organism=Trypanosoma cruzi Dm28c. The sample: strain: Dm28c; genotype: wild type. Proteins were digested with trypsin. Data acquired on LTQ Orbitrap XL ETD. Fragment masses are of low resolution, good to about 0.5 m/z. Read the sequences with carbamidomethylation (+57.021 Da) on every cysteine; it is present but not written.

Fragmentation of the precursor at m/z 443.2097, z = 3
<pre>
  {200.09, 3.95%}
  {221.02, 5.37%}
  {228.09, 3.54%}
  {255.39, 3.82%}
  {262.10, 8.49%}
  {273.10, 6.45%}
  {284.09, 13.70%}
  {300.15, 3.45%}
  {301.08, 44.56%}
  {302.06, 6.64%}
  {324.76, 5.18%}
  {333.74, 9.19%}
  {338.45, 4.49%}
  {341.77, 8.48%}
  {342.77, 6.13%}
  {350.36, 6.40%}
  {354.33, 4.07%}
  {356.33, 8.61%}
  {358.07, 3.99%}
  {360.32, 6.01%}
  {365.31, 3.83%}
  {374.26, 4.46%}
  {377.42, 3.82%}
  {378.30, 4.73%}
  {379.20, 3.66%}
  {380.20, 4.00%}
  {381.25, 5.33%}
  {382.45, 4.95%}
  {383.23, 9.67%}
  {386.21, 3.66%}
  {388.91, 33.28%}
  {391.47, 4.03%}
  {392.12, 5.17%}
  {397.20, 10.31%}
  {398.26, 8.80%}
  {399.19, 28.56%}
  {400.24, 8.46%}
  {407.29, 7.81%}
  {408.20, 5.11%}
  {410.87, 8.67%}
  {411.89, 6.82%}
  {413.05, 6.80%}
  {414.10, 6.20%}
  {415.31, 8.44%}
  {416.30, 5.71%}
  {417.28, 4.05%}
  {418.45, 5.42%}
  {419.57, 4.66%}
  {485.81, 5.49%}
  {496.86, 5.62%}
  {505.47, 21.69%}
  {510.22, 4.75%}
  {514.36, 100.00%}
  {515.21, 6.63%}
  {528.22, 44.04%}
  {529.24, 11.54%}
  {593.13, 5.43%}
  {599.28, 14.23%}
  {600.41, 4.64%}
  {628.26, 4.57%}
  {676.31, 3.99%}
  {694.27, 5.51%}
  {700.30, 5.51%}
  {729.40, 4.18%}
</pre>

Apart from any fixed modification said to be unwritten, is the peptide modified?
No, none to report.

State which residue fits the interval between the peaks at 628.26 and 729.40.
Gap 101.14: threonine (T), residue mass 101.05.

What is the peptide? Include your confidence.
YHGVGNTAEHSR
Certainty: 99%
Other candidates: -

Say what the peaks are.
y2 = 262.10; a2 = 273.10; b2-NH3 = 284.09; b2 = 301.08; y6-H2O++ = 341.77; b7-H2O++ or b10+++ = 356.33; b3 = 358.07; y11+++ = 388.91; y3 = 399.19; y3 13C = 400.24; y10-H2O++ = 505.47; y4-H2O = 510.22; y10++ = 514.36; y4 = 528.22; y4 13C = 529.24; y5 = 599.28; y5 13C = 600.41; b6 = 628.26; y6 = 700.30; b7 = 729.40

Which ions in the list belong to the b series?
b2, b3, b6 and b7.